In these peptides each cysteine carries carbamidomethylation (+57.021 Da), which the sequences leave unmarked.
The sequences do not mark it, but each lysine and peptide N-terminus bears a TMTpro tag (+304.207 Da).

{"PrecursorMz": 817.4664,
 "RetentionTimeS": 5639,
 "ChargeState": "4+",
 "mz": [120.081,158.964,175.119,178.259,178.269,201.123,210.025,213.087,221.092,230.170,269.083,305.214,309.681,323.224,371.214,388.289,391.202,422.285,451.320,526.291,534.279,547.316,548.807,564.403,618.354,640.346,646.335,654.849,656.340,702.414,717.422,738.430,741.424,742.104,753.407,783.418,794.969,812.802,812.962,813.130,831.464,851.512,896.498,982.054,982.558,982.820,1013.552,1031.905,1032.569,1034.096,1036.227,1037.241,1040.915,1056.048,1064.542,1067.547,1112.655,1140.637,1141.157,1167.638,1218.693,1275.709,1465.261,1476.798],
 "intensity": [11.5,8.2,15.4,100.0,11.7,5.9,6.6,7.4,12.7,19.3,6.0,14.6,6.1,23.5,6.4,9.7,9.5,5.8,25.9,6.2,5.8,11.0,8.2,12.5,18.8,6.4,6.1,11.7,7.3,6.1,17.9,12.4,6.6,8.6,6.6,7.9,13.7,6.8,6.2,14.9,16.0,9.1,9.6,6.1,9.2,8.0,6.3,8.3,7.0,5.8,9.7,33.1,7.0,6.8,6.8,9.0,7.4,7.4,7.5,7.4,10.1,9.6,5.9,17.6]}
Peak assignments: y1 +R at 175.119 | y6++ at 391.202 | y14++ at 783.418 | y16++ +LL at 896.498 | y17++ +K at 1112.655 | y17+++ at 742.104 | y19++ +PD at 1218.693 | y19+++ at 812.802 | y20++ +N at 1275.709 | b3 +GAN at 547.316 | b4 +A at 618.354 | b5 +V at 717.422 | b6 +N at 831.464 | b9++ +PDK at 738.430 | b10++ +L at 794.969 | b11++ +L at 851.512 | y4-NH3 at 534.279 | precursor-H2O++++ at 812.962 | cleaved tag at 305.214 | y19+++ isotope at 813.130
Assignment: GANAVNPDKLLVITVATAETEGYRR
Chance of being right: 90%
Modified residues: only the fixed ones | Molecular formula: C131[13C]14H242N36[15N]4O44 | Mass error: +2.6 ppm | Explained intensity: 30% | Cleavages seen: 10 of 24 | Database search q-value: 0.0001 | Species: Mus musculus | Measured neutral mass: 3265.836 Da

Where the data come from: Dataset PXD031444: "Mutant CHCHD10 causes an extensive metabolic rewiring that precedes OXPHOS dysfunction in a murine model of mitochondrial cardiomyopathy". This one is from Mus musculus. The sample was digested using trypsin. The fragmentation method was HCD, and the measurements were made on Orbitrap Fusion Lumos.